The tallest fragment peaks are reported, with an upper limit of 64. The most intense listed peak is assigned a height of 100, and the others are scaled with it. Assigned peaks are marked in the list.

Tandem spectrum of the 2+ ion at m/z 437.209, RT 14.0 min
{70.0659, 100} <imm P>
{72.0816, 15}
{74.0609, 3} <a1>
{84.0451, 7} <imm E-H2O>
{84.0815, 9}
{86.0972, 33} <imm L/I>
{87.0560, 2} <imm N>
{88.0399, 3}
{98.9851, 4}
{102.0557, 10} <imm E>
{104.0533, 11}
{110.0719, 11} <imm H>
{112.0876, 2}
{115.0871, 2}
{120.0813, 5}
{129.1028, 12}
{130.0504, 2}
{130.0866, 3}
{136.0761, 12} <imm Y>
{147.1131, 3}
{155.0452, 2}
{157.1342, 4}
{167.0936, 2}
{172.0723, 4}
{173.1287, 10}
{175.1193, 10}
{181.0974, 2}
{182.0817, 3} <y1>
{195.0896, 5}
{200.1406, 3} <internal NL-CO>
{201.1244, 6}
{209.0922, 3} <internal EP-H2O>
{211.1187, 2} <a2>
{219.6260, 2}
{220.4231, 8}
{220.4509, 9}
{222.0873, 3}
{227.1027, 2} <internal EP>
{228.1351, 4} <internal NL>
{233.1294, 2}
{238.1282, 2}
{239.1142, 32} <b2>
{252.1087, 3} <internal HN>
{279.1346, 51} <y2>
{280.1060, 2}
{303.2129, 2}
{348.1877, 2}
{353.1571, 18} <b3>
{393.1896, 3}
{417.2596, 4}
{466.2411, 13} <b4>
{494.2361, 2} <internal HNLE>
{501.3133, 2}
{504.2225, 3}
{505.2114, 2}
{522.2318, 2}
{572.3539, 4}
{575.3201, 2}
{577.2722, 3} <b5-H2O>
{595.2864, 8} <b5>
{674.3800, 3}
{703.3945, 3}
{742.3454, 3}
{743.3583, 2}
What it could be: {"THNLEPY": 0.90}
Mods: none; Chemical formula: C39H56N10O13; Monoisotopic mass: 872.4028 Da; Bond coverage: 5 of 6; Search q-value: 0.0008; Observed mass: 872.403 Da; Cleavage: one end was not made by the enzyme; Residues whose order the peaks leave open: T1-H2

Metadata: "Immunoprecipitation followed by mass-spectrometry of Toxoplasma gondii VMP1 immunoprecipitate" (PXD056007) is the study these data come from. Organism of origin: Toxoplasma gondii RH. Sample details: strain: RH TIR1; material: tachyzoites grown in human foreskin fibroblasts; genotype: VMP1 auxin-inducible degron, HA-tagged; treatment: no auxin (IAA); time: 48 h post-infection; extract: anti-HA immunoprecipitate. Protein cleavage by trypsin. The measurements used Q Exactive HF as the mass spectrometer and HCD for fragmentation.